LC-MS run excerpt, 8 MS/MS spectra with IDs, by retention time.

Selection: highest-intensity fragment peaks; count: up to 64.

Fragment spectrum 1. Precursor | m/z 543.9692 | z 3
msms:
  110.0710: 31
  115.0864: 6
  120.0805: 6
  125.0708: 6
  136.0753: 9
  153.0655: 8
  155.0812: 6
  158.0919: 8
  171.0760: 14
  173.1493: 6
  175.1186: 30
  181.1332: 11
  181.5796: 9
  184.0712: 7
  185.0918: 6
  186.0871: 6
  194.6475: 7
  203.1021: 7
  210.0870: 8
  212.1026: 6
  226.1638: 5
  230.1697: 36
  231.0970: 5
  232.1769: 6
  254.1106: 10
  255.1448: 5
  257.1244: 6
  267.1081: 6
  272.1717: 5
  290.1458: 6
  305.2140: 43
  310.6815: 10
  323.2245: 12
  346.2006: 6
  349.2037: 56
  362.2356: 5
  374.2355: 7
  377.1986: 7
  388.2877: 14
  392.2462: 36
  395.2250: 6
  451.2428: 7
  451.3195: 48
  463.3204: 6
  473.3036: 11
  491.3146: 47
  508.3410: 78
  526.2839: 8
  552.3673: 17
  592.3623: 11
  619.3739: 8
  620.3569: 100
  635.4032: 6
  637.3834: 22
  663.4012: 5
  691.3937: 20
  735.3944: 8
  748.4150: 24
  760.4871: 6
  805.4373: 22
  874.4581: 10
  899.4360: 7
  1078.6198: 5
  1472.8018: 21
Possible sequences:
1. (tmtpro)-SVEAGGSTEGK(tmtpro), secure
Peak annotations:
y1+ 451.32
y1++ 226.16
y2+ 508.34
y3+ 637.38
b1+ 392.25
b2+ 491.31
b3+ 620.36
b4+ 691.39
b5+ 748.42
b6+ 805.44
y3-H2O+ 619.37
y3-NH3++ 310.68
b2-H2O+ 473.30
b7-H2O+ 874.46
a2+ 463.32
a3+ 592.36
a4+ 663.40
internal AGG 186.09
internal TE-CO 203.10
internal TE 231.10
tag ion 305.21

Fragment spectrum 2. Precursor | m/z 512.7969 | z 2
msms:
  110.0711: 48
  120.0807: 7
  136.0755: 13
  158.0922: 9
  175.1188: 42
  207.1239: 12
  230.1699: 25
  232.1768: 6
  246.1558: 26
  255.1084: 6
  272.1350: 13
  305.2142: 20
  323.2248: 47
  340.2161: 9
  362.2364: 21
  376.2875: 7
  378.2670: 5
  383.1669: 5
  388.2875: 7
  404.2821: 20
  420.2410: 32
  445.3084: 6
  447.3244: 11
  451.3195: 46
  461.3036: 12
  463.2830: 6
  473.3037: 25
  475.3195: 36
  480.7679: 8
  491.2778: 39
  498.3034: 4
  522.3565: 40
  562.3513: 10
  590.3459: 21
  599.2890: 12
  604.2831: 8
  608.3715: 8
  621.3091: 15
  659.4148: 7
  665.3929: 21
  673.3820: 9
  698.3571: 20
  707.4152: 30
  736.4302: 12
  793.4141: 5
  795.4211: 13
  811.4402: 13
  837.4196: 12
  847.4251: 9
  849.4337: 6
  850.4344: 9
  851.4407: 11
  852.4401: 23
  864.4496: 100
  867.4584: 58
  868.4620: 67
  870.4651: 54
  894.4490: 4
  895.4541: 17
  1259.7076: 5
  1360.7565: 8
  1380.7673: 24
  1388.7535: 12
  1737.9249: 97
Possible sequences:
1. (tmtpro)-VGFGANR, probable
Peak annotations:
y1+ 175.12
y6+ 621.31
b1+ 404.28
b2+ 461.30
b3+ 608.37
b4+ 665.39
b5+ 736.43
y1-NH3+ 158.09
y2-NH3+ 272.14
y6-NH3+ 604.28
a1+ 376.29
imm F 120.08
tag ion 305.21

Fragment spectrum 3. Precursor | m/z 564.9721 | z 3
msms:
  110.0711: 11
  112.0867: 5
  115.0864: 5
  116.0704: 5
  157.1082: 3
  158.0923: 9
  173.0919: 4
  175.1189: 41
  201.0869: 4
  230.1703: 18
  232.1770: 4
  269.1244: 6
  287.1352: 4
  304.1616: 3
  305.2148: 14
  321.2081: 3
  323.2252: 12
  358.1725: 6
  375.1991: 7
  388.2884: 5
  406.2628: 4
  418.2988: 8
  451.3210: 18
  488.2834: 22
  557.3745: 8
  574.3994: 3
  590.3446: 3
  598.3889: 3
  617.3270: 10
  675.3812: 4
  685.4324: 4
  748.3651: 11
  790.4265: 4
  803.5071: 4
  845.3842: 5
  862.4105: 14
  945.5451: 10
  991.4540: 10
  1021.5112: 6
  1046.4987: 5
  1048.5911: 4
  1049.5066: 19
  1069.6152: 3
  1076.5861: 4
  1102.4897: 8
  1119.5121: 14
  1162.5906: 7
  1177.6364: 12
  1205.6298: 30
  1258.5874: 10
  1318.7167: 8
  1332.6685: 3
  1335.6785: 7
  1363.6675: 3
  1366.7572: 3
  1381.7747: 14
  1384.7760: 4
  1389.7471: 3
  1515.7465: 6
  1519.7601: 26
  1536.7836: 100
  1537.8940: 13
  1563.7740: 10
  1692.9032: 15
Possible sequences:
1. (tmtpro)-LRQENMELAER, secure
Peak annotations:
y1+ 175.12
y2+ 304.16
y3+ 375.20
y4+ 488.28
y5+ 617.33
y6+ 748.37
y7+ 862.41
y8+ 991.45
y9+ 1119.51
b1+ 418.30
b2+ 574.40
b5+ 945.55
b6+ 1076.59
b7+ 1205.63
b8+ 1318.72
b9+ 1389.75
y1-H2O+ 157.11
y1-NH3+ 158.09
y2-NH3+ 287.14
y3-NH3+ 358.17
y7-NH3+ 845.38
y9-NH3+ 1102.49
y10-NH3+ 1258.59
b2-NH3+ 557.37
b3-NH3+ 685.43
a6+ 1048.59
a7+ 1177.64
p+ 1692.90
imm R-NH3 112.09
tag ion 305.21

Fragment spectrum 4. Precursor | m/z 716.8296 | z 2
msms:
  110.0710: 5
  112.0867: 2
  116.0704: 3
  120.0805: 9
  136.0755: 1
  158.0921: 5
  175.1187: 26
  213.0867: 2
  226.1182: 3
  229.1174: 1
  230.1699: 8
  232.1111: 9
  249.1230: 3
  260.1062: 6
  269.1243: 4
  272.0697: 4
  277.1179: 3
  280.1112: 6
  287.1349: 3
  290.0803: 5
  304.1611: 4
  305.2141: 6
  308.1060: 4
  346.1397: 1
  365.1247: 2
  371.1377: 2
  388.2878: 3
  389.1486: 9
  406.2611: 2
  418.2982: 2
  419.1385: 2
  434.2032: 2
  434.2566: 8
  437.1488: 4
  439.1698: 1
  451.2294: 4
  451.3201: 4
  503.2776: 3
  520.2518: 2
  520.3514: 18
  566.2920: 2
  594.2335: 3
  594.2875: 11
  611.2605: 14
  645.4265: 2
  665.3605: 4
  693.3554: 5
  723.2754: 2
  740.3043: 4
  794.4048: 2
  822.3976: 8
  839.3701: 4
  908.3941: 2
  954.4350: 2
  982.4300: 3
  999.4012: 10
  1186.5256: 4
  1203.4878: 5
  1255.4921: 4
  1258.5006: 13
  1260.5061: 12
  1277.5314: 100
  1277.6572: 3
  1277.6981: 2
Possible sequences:
1. (tmtpro)-EC(cam)VEC(cam)FER, secure
Peak annotations:
y1+ 175.12
y2+ 304.16
y3+ 451.23
y4+ 611.26
y5+ 740.30
y6+ 839.37
y7+ 999.40
b1+ 434.26
b2+ 594.29
b3+ 693.36
b4+ 822.40
b5+ 982.43
y1-NH3+ 158.09
y2-NH3+ 287.13
y3-NH3+ 434.20
y4-NH3+ 594.23
y5-NH3+ 723.28
a1+ 406.26
a2+ 566.29
a3+ 665.36
a4+ 794.40
a5+ 954.44
internal C(cam)VE-H2O 371.14
internal C(cam)VE 389.15
internal EC(cam)F-H2O 419.14
internal EC(cam)F 437.15
imm R-NH3 112.09
imm F 120.08
tag ion 305.21

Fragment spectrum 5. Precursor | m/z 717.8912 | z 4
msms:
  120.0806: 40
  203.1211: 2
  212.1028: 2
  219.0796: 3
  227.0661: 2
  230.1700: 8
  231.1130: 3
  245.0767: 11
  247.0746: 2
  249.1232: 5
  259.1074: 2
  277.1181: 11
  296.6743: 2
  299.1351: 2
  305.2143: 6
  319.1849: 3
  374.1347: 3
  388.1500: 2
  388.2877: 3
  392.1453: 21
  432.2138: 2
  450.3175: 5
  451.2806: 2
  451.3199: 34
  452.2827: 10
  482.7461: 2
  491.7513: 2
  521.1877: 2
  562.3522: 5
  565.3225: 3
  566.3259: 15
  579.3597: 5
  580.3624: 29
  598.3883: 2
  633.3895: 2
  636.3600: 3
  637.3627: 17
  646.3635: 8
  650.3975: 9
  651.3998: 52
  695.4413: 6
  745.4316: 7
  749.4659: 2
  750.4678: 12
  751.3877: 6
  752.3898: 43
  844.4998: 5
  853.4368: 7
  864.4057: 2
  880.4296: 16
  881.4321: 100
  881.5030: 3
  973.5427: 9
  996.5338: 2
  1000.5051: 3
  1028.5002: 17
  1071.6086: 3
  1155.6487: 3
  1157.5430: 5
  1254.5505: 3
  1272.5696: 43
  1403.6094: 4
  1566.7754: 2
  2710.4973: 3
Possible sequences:
1. (tmtpro)-GFHVVEVTYDDVPIPNSPFK(tmtpro), probable
Peak annotations:
y1+ 451.32
y2+ 598.39
y3+ 695.44
b3+ 646.36
b4+ 745.43
b5+ 844.50
b6+ 973.54
b11+ 1566.78
b8-H2O+ 1155.65
imm F 120.08
tag ion 305.21
Apparently also in the isolation window: (tmtpro)-FNADEFEDMVAEK(tmtpro), charge 3, m/z 718.36; its peaks: b2+ 566.33, y2+ 580.36, b3+ 637.36, y3+ 651.40, y4+ 750.47, b4+ 752.39, b5+ 881.43, y5+ 881.50, y6+ 996.53, b6+ 1028.50, b7+ 1157.54, b8+ 1272.57, b9+ 1403.61

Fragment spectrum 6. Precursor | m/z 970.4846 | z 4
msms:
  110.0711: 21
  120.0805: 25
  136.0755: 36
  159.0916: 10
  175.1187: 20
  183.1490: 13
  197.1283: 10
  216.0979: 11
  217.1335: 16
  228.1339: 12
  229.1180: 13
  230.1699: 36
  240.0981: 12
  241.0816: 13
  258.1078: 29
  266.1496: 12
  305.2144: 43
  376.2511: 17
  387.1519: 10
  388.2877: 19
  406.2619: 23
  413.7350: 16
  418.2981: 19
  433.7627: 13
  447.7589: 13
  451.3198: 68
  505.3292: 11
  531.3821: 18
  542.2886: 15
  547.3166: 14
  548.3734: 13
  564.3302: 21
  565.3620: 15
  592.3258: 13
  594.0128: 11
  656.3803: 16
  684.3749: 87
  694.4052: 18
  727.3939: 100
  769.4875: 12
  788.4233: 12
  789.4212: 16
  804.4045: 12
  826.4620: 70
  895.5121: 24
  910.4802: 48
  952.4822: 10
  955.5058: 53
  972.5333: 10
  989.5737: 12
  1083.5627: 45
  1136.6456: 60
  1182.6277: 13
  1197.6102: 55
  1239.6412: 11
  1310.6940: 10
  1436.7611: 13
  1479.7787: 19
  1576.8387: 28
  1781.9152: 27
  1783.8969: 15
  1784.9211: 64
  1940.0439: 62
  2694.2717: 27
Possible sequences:
1. (tmtpro)-GTTYVEQVQEELGELDETSQVETVSEENK(tmtpro), probable
Peak annotations:
y1+ 451.32
y2+ 565.36
y3+ 694.41
y5+ 910.48
y8+ 1239.64
y13+ 1783.90
b3+ 564.33
b4+ 727.39
b5+ 826.46
b6+ 955.51
b7+ 1083.56
b8+ 1182.63
b9+ 1310.69
internal QEE 387.15
imm Y 136.08
tag ion 305.21
Apparently also in the isolation window: (tmtpro)-AESPDFPYLNTLLR, charge 2, m/z 970.53; its peaks: y1+ 175.12, b3+ 592.33, b5+ 804.40, y8+ 989.57, y9+ 1136.65

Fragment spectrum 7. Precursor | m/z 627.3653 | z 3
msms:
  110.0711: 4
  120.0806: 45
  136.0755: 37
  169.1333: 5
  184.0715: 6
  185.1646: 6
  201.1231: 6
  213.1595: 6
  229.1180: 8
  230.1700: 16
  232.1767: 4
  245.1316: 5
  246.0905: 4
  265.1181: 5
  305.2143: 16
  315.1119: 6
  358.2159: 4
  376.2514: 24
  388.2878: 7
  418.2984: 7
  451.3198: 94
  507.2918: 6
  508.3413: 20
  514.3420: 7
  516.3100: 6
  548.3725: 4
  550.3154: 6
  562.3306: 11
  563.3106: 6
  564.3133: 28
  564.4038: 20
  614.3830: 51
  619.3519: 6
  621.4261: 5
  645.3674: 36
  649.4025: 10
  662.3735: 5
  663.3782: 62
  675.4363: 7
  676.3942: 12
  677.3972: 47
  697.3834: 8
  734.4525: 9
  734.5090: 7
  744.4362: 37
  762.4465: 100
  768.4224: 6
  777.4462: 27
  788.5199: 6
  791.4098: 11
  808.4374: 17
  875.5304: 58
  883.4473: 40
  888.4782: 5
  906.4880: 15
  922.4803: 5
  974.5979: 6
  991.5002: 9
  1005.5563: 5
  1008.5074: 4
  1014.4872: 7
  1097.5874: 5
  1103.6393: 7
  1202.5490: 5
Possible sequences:
1. (tmtpro)-AWTVLVEYYK(tmtpro), secure
Peak annotations:
y1+ 451.32
y2+ 614.38
y3+ 777.45
y4+ 906.49
y5+ 1005.56
b1+ 376.25
b2+ 562.33
b3+ 663.38
b4+ 762.45
b5+ 875.53
b6+ 974.60
b7+ 1103.64
y4-H2O+ 888.48
b3-H2O+ 645.37
b4-H2O+ 744.44
a4+ 734.45
internal VL-CO 185.16
internal TV 201.12
internal VL 213.16
internal VE 229.12
imm Y 136.08
tag ion 305.21

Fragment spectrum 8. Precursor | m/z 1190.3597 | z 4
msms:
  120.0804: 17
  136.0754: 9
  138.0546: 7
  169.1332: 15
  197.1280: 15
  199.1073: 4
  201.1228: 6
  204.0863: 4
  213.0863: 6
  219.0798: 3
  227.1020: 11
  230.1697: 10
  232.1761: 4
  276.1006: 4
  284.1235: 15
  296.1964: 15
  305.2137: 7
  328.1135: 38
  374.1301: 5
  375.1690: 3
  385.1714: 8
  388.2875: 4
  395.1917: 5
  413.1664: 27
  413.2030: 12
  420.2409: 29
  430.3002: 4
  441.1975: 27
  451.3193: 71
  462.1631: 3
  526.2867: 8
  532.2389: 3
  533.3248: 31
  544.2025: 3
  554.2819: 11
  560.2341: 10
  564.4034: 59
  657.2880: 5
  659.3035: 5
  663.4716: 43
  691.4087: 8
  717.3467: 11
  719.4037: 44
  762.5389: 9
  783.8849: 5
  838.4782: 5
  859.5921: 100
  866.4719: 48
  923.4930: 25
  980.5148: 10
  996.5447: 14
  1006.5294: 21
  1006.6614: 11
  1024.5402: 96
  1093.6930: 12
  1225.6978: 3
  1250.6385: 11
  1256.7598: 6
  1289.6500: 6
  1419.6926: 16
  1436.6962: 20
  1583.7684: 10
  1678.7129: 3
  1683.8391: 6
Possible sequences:
1. (tmtpro)-DIWFGTPEGEFVSMGVISDGNSYGVPDDLLYSFPVVIK(tmtpro), probable
Peak annotations:
y1+ 451.32
y2+ 564.40
y3+ 663.47
y4+ 762.54
y5+ 859.59
y5++ 430.30
y6+ 1006.66
y7+ 1093.69
y8+ 1256.76
b1+ 420.24
b2+ 533.32
b3+ 719.40
b4+ 866.47
b5+ 923.49
b6+ 1024.54
b8+ 1250.64
b10+ 1436.70
b11+ 1583.77
b6-H2O+ 1006.53
b9-H2O+ 1289.65
a3+ 691.41
a4+ 838.48
a6+ 996.54
internal VP-CO 169.13
internal VP 197.13
internal TP 199.11
internal IS 201.12
internal PD 213.09
internal SM 219.08
internal PE 227.10
internal SMG 276.10
internal PEG 284.12
internal PVV 296.20
internal PDD 328.11
internal SDGN 374.13
internal VSMG 375.17
internal GTPE 385.17
internal PEGE 413.17
internal PDDL 441.20
internal PDDLL 554.28
internal PEGEF 560.23
internal PEGEFV 659.30
internal PDDLLY 717.35
imm F 120.08
imm Y 136.08
tag ion 305.21

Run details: Origin (species): Mus musculus. Recorded for this sample: material: chondrocytes; extract: total protein (unenriched); fraction: 08. Proteolytic enzyme: trypsin. Instrument used: Orbitrap Fusion Lumos.